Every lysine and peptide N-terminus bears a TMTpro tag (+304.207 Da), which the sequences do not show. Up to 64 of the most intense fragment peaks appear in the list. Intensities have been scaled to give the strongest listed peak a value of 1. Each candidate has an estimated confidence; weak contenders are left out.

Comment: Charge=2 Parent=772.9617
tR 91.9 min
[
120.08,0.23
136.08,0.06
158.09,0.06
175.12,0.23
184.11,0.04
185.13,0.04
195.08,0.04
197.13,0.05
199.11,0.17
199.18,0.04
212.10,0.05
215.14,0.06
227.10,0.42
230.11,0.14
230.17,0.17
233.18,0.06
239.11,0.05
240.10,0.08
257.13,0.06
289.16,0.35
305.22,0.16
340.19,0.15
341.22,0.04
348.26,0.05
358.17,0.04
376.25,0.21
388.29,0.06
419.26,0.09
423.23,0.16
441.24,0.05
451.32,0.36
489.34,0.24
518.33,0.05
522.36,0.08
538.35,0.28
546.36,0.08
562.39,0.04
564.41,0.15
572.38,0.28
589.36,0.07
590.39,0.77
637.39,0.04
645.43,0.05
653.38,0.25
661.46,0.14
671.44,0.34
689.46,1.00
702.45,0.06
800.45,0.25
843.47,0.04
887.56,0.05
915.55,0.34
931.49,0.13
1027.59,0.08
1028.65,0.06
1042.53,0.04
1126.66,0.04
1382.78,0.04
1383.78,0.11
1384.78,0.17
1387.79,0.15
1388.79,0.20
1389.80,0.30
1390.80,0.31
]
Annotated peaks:
175.12	y1 +R
289.16	y3 +GG
843.47	y9
1027.59	y11 +AL
1126.66	y12 +V
419.26	b1 +N
518.33	b2 +V
589.36	b3 +A
702.45	b4 +L
1028.65	b8
158.09	y1-NH3
305.22	intact tag
Suggested sequence: NVALALAALDGGR
Match probability: 0.90
Modified residues: only the fixed ones; Elemental formula: C61[13C]7H118N18[15N]2O20; Precursor error: +5.3 ppm; Intensity explained: 13%; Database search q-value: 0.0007; Species: Mus musculus; Neutral mass: 1543.909 Da

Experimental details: Taxon: Mus musculus. Sample conditions: run type: fraction series; material: cerebellum; fraction: 20. The protease here was trypsin. Instrument: Orbitrap Exploris 480; fragmentation: HCD.